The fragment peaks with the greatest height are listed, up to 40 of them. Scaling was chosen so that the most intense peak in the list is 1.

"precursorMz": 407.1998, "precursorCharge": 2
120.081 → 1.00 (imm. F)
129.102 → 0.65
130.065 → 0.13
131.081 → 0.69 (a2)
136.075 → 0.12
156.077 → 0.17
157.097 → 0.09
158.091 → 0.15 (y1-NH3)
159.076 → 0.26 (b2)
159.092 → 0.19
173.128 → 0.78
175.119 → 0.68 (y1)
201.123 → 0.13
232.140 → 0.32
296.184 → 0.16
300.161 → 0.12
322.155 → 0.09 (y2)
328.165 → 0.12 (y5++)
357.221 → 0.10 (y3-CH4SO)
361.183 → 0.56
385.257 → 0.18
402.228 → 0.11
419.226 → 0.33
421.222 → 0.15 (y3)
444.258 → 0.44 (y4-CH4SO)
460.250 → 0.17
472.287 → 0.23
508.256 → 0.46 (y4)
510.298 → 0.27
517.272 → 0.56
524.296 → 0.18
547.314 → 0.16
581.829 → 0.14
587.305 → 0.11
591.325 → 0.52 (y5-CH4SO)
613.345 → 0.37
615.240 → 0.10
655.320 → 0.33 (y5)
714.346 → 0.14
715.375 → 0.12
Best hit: SAFSVM[+15.9949]R
Estimated confidence: 0.99
Modifications: oxidation on M6; Formula: C34H56N10O11S; Matched intensity: 43%; Backbone bonds with an ion: 5 of 6; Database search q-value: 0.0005; Protein's organism: Dicentrarchus labrax; Stretches of unproven order: S1-A2
Probable second peptide in the scan: TVKEELGVEGR [z=3] - b2 201.123, y2 232.140, y3 361.183, y4 460.250, y5 517.272, b5 587.305

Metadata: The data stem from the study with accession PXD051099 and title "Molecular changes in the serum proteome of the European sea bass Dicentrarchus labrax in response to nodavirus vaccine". Biological source: Dicentrarchus labrax. Recorded for this sample: material: blood serum. Digestion was done with trypsin. Acquired on Orbitrap Exploris 480.